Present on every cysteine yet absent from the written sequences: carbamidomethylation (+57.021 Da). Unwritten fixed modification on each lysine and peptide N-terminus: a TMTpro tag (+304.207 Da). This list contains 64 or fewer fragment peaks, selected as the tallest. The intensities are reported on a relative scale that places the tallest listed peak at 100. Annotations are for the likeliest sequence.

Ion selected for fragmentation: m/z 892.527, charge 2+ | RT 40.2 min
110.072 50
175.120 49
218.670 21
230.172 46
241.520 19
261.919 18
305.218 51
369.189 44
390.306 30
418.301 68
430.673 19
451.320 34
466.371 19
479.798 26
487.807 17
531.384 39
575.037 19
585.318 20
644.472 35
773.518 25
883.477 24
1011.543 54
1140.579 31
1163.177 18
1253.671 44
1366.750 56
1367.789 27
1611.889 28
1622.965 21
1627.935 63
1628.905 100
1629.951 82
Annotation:
m/z 175.120: y1
m/z 305.218: intact tag
m/z 369.189: y3-17
m/z 390.306: a1
m/z 418.301: b1
m/z 531.384: b2
m/z 585.318: y5
m/z 644.472: b3
m/z 773.518: b4
m/z 883.477: y9
m/z 1011.543: y10
m/z 1140.579: y11
m/z 1253.671: y12
m/z 1366.750: y13
Proposed peptide: LLLEQGAAVAQPNR [secure]
Calculated mass: 1783.0277 Da
Species: Mus musculus
Order not shown by the fragments: G6-V9, A10-N13

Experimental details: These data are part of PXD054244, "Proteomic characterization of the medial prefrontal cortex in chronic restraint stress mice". The sample material stems from Mus musculus. Experimental condition: material: medial prefrontal cortex. The sample was digested using trypsin. Acquisition was done on Orbitrap Fusion Lumos.